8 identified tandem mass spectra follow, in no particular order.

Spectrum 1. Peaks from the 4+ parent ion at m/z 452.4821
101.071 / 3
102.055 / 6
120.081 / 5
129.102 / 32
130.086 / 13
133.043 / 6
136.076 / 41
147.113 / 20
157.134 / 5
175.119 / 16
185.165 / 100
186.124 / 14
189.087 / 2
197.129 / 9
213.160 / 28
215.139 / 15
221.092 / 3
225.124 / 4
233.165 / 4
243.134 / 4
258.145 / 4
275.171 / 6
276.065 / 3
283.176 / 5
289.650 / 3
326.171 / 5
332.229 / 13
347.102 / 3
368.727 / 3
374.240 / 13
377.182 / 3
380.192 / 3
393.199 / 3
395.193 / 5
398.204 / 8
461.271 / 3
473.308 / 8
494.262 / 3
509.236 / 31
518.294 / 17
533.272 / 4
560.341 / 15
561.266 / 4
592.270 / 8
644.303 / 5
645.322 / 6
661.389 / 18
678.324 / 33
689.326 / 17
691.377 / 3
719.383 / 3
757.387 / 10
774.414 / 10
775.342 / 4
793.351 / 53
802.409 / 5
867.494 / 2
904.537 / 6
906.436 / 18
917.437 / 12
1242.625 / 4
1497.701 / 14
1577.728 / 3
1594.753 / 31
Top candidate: LVPGKDYQIDC(+57.02)GEGKK
Posterior probability: 0.99
Peak labels: 101.07 is imm(Q); 102.06 is imm(E); 129.10 is y1-H2O; 130.09 is y1-NH3; 133.04 is imm(C(cam)); 136.08 is imm(Y); 147.11 is y1; 185.17 is a2; 186.12 is internal GK; 197.13 is internal VP; 213.16 is b2; 276.07 is internal DC(+57.02); 283.18 is internal PGK; 332.23 is y3; 347.10 is internal C(+57.02)GE; 398.20 is internal PGKD; 461.27 is y4; 509.24 is y9-NH3(2+); 518.29 is y5; 561.27 is internal PGKDY; 678.32 is y6; 689.33 is internal PGKDYQ; 775.34 is y7-H2O; 793.35 is y7; 906.44 is y8; 1497.70 is y13; 1577.73 is y14-NH3; 1594.75 is y14

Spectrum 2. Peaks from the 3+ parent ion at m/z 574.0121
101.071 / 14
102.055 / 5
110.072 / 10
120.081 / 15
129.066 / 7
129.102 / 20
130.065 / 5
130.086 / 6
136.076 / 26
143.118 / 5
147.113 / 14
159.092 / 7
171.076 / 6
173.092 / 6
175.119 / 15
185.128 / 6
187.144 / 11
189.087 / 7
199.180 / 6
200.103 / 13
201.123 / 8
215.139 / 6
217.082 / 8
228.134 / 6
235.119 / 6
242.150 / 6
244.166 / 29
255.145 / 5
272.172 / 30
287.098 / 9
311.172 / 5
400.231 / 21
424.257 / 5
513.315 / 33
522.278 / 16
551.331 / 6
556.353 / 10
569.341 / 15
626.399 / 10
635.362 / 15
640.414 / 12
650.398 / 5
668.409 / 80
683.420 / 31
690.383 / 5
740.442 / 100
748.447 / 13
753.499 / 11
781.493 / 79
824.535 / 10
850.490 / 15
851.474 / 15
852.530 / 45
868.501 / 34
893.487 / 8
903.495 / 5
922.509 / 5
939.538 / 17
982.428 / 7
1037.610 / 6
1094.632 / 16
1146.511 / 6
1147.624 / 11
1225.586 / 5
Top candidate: RPITTVLAQGGLLQPR
Posterior probability: 0.99
Peak labels: 101.07 is imm(Q); 175.12 is y1; 185.13 is internal LA; 187.14 is internal IT-CO; 200.10 is internal AQ; 201.12 is internal TV; 215.14 is internal IT; 228.13 is internal GGL; 242.15 is internal LQ; 255.15 is y2-NH3; 272.17 is y2; 400.23 is y3; 513.32 is y4; 551.33 is b5-H2O; 569.34 is b5; 626.40 is y5; 640.41 is a6; 650.40 is b6-H2O; 668.41 is b6; 683.42 is y6; 740.44 is y7; 753.50 is a7; 781.49 is b7; 824.54 is a8; 851.47 is y8-NH3; 852.53 is b8; 868.50 is y8; 922.51 is y9-NH3; 939.54 is y9; 1037.61 is b10; 1094.63 is b11

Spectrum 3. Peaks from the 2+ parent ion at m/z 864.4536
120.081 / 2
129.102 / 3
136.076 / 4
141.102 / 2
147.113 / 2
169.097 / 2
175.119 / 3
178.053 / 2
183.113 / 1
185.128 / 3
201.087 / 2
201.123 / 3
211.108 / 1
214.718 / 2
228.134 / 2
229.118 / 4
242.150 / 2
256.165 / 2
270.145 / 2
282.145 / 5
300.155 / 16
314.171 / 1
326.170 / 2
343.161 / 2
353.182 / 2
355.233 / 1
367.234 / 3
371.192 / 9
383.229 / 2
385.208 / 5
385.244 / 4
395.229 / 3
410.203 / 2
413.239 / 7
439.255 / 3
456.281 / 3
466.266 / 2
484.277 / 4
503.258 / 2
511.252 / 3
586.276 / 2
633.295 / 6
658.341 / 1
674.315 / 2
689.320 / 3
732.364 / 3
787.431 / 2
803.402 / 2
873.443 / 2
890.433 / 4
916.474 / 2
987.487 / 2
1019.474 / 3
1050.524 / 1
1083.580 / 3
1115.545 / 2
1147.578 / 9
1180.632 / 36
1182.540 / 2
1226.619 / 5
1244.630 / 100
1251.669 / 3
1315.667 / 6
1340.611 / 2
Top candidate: EVALAPPGTISM(+15.99)LQER
Posterior probability: 0.90
Peak labels: 141.10 is internal AP-CO; 169.10 is internal AP; 175.12 is y1; 185.13 is internal AL; 201.12 is a2; 211.11 is b2-H2O; 229.12 is b2; 242.15 is internal LQ; 256.17 is internal ALA; 282.15 is b3-H2O; 300.16 is b3; 353.18 is internal PPGT; 355.23 is internal VALA; 371.19 is internal LQE; 385.24 is a4; 395.23 is b4-H2O; 413.24 is b4; 456.28 is a5; 466.27 is b5-H2O; 484.28 is b5; 658.34 is y12(2+); 1050.52 is y9; 1083.58 is y10-CH4SO; 1147.58 is y10; 1180.63 is y11-CH4SO; 1226.62 is y11-H2O; 1244.63 is y11; 1251.67 is y12-CH4SO; 1315.67 is y12

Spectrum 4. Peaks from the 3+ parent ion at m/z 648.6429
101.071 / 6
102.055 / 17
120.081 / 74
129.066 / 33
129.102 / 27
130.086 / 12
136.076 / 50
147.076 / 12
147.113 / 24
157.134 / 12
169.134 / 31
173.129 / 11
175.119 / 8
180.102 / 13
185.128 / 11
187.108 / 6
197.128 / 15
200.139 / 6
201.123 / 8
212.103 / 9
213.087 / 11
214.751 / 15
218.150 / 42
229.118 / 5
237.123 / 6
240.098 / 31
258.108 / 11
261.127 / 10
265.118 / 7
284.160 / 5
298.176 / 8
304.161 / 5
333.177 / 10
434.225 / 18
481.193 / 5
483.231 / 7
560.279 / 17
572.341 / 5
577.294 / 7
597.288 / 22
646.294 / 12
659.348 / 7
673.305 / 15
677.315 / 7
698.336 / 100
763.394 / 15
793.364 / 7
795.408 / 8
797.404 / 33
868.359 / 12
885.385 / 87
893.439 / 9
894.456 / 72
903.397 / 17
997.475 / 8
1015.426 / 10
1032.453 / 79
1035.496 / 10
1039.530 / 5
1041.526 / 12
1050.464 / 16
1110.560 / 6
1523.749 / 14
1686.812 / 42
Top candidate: EQYNRPDFPVTYTDAK
Posterior probability: 0.99
Peak labels: 101.07 is imm(Q); 102.06 is a1; 120.08 is imm(F); 129.10 is y1-H2O; 130.09 is y1-NH3; 136.08 is imm(Y); 147.11 is y1; 169.13 is internal PV-CO; 197.13 is internal PV; 200.14 is y2-H2O; 201.12 is y2-NH3; 213.09 is internal PD; 218.15 is y2; 237.12 is internal TY-CO; 240.10 is b2-H2O; 258.11 is b2; 265.12 is internal TY; 298.18 is internal PVT; 333.18 is y3; 434.23 is y4; 481.19 is internal TYTD; 483.23 is internal NRPD; 597.29 is y5; 673.31 is b5-H2O; 677.32 is internal PVTYTD; 698.34 is y6; 797.40 is y7; 885.39 is b7-H2O; 894.46 is y8; 903.40 is b7; 1032.45 is b8-H2O; 1041.53 is y9; 1050.46 is b8; 1523.75 is y13; 1686.81 is y14

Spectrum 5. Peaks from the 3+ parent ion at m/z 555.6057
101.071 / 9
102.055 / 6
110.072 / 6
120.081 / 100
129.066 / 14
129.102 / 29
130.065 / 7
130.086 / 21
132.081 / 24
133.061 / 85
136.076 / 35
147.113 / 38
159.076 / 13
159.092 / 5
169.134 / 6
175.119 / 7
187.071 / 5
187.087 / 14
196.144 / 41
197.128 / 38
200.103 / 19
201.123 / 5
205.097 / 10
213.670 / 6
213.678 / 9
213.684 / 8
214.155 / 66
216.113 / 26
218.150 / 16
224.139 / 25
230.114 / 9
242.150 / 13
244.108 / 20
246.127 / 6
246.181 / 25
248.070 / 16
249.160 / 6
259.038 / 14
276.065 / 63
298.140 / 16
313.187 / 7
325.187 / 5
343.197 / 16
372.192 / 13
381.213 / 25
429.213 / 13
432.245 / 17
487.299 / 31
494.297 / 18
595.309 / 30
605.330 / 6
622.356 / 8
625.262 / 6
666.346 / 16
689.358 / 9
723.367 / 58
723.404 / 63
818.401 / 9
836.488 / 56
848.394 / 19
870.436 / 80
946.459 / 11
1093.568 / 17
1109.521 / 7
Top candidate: GWAQLYQESDPSRK
Posterior probability: 0.90
Peak labels: 101.07 is imm(Q); 102.06 is imm(E); 129.10 is y1-H2O; 130.09 is y1-NH3; 136.08 is imm(Y); 147.11 is y1; 159.09 is imm(W); 216.11 is a2; 244.11 is b2; 487.30 is y4; 689.36 is y6; 818.40 is y7; 946.46 is y8; 1109.52 is y9

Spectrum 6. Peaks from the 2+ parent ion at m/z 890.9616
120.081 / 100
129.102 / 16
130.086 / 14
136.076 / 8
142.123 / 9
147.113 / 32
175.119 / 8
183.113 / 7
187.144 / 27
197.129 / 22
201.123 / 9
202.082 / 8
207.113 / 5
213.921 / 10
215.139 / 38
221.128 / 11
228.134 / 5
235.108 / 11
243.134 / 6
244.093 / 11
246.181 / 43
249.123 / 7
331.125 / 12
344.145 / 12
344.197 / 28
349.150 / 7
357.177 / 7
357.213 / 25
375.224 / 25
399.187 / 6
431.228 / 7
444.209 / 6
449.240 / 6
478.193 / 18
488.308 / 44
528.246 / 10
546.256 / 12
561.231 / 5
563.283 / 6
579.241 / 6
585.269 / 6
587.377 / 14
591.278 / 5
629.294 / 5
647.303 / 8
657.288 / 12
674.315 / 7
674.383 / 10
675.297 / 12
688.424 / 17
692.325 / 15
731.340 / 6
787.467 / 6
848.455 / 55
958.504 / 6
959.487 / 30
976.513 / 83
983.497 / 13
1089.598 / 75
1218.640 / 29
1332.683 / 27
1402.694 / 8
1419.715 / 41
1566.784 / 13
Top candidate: LTFSNEIQC(+57.02)TVLEVK
Posterior probability: 0.99
Peak labels: 120.08 is imm(F); 129.10 is y1-H2O; 130.09 is y1-NH3; 147.11 is y1; 183.11 is internal TV-H2O; 187.14 is a2; 197.13 is b2-H2O; 201.12 is internal TV; 202.08 is internal SN; 207.11 is internal FS-CO; 215.14 is b2; 221.13 is internal TF-CO; 235.11 is internal FS; 243.13 is internal EI; 244.09 is internal NE; 246.18 is y2; 249.12 is internal TF; 331.13 is internal SNE; 344.20 is b3-H2O; 349.15 is internal FSN; 357.18 is internal NEI; 357.21 is y3-H2O; 375.22 is y3; 431.23 is b4-H2O; 444.21 is internal SNEI; 449.24 is b4; 478.19 is internal FSNE; 488.31 is y4; 546.26 is b5-NH3; 563.28 is b5; 587.38 is y5; 674.32 is b6-H2O; 675.30 is b6-NH3; 688.42 is y6; 692.33 is b6; 848.46 is y7; 958.50 is y8-H2O; 959.49 is y8-NH3; 976.51 is y8; 1089.60 is y9; 1218.64 is y10; 1332.68 is y11; 1402.69 is y12-NH3; 1419.72 is y12; 1566.78 is y13

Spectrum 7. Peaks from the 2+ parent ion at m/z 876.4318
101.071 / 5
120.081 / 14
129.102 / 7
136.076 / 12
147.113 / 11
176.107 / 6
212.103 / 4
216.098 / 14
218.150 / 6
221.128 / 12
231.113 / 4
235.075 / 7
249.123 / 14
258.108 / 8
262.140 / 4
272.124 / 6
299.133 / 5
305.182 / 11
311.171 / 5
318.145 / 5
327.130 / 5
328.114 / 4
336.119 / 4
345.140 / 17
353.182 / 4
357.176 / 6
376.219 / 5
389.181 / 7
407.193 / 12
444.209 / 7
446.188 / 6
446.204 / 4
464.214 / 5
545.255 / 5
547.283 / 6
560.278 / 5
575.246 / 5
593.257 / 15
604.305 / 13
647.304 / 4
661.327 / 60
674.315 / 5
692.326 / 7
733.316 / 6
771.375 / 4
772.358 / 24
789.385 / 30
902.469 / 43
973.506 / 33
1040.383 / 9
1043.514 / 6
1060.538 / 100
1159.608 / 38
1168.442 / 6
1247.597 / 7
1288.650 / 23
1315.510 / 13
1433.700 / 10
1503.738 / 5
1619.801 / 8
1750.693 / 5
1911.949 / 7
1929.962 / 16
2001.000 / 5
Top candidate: FTSQEVSALQGGGNASAK
Posterior probability: 0.99
Peak labels: 101.07 is imm(Q); 120.08 is imm(F); 129.10 is y1-H2O; 147.11 is y1; 216.10 is internal SQ; 218.15 is y2; 221.13 is a2; 231.11 is b2-H2O; 249.12 is b2; 258.11 is internal QE; 305.18 is y3; 318.15 is b3-H2O; 327.13 is internal SQE-H2O; 345.14 is internal SQE; 357.18 is internal QEV; 376.22 is y4; 444.21 is internal SQEV; 446.19 is internal TSQE; 446.20 is b4-H2O; 464.21 is b4; 547.28 is y6; 575.25 is b5-H2O; 593.26 is b5; 604.31 is y7; 661.33 is y8; 674.32 is b6-H2O; 692.33 is b6; 771.38 is y9-H2O; 772.36 is y9-NH3; 789.39 is y9; 902.47 is y10; 973.51 is y11; 1043.51 is y12-NH3; 1060.54 is y12; 1159.61 is y13; 1288.65 is y14; 1503.74 is y16

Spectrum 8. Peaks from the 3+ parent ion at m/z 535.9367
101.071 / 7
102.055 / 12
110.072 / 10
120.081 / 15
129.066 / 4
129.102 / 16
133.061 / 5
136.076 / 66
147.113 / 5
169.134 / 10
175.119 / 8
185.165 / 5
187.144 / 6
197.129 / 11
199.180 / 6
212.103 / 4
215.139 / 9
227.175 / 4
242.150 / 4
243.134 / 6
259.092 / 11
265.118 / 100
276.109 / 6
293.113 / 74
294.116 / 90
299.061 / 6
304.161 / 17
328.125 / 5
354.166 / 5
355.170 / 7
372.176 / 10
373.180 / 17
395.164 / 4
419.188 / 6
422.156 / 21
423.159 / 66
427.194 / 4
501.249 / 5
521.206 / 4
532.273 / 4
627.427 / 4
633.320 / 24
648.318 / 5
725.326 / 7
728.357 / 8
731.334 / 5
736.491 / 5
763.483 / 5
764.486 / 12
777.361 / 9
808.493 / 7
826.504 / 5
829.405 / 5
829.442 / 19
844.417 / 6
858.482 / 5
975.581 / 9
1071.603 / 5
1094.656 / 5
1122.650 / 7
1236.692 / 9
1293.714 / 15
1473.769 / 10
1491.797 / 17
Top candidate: GAKPM(+15.99)FEPVTIDER
Posterior probability: 0.90
Peak labels: 101.07 is a2; 102.06 is imm(E); 120.08 is b3-H2O(2+); 129.07 is b2; 175.12 is y1; 304.16 is y2; 419.19 is y3; 501.25 is b5; 532.27 is y4; 633.32 is y5; 648.32 is b6; 777.36 is b7; 829.44 is y7

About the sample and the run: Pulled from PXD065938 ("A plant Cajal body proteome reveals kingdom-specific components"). Sample species: Nicotiana benthamiana. Proteins were digested with trypsin. Charge deconvolution was applied to those fragments whose charge was readable.